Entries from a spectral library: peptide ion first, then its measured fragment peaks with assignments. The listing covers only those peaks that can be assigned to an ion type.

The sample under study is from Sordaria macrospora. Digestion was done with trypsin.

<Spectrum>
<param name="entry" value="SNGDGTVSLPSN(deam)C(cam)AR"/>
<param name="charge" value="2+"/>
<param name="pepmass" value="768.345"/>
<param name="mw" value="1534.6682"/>
<productMz>175.119 201.123 202.082 246.157 259.103 357.104 374.131 406.186 414.130 514.188 515.175 521.212 608.241 613.254 687.288 688.273 705.298 813.368 818.384 905.411 1004.485 1105.531 1162.552 1277.572 1334.604</productMz>
<h>37 16 67 15 27 16 36 322 13 35 37 144 37 46 36 19 1000 13 213 769 253 56 130 22 30</h>
<assignment>"y1" "int. TV" "b2" "y2" "b3" "b4-NH3" "b4" "y3" "b5-NH3" "b6-H2O" "b6-NH3" "y4" "y5" "b7-H2O" "y6-H2O" "y6-NH3" "y6" "b9-H2O" "y7" "y8" "y9" "y10" "y11" "y12" "y13"</assignment>
</Spectrum>
Confidence: 99%

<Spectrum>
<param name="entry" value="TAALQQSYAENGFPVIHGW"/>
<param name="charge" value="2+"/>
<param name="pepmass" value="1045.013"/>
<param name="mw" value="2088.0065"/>
<productMz>145.096 157.134 173.092 185.129 195.088 197.129 242.150 244.129 251.150 257.125 310.213 313.187 329.219 339.203 357.214 370.209 381.166 399.177 447.272 467.261 468.249 485.273 504.293 512.261 595.319 613.333 700.357 708.384 912.477 1026.516 1137.539 1138.527 1155.558 1209.559 1226.598 1389.657 1459.668 1476.691 1587.726 1715.793</productMz>
<h>74 70 293 81 109 43 129 828 96 97 38 105 159 61 219 53 47 676 140 80 46 115 76 242 52 61 58 1000 194 301 43 87 176 55 344 248 51 331 243 88</h>
<assignment>"a2" "int. AL-CO" "b2" "int. AL" "int. HG" "int. PV" "int. LQ" "b3" "int. IH" "int. QQ" "int. PVI" "int. ALQ" "a4" "b4-H2O" "b4" "int. LQQ" "y3-H2O" "y3" "int. PVIH" "b5-H2O" "b5-NH3" "b5" "int. PVIHG" "y4" "b6-H2O" "b6" "b7" "y6" "y8" "y9" "y10-H2O" "y10-NH3" "y10" "y11-NH3" "y11" "y12" "y13-NH3" "y13" "y14-NH3" "y15-NH3"</assignment>
</Spectrum>
Confidence: 99%

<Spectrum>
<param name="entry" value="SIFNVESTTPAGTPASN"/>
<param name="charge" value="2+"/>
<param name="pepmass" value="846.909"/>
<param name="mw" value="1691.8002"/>
<productMz>133.061 141.102 159.077 169.097 173.128 201.124 202.082 203.066 214.118 220.093 226.119 238.119 256.129 262.119 291.130 327.167 348.192 361.185 370.173 371.155 388.183 444.222 445.211 462.233 489.230 528.241 543.294 544.280 546.257 561.303 696.333 714.342 797.377 815.383 961.457 962.454</productMz>
<h>77 80 21 242 132 120 32 104 38 309 55 25 193 130 40 103 43 94 84 127 1000 26 46 73 52 88 26 97 22 134 181 502 28 116 33 73</h>
<assignment>"y1" "int. PA-CO" "int. GT" "int. PA" "a2" "b2" "y2-H2O" "y2-NH3" "int. NV" "y2" "int. PAG" "int. GTP-H2O" "int. GTP" "int. FN" "y3" "int. TPAG" "b3" "int. FNV" "y4-H2O" "y4-NH3" "y4" "b4-H2O" "b4-NH3" "b4" "y5" "y6-H2O" "b5-H2O" "b5-NH3" "y6" "b5" "y8-H2O" "y8" "y9-H2O" "y9" "b9-H2O" "b9-NH3"</assignment>
</Spectrum>
Confidence: 99%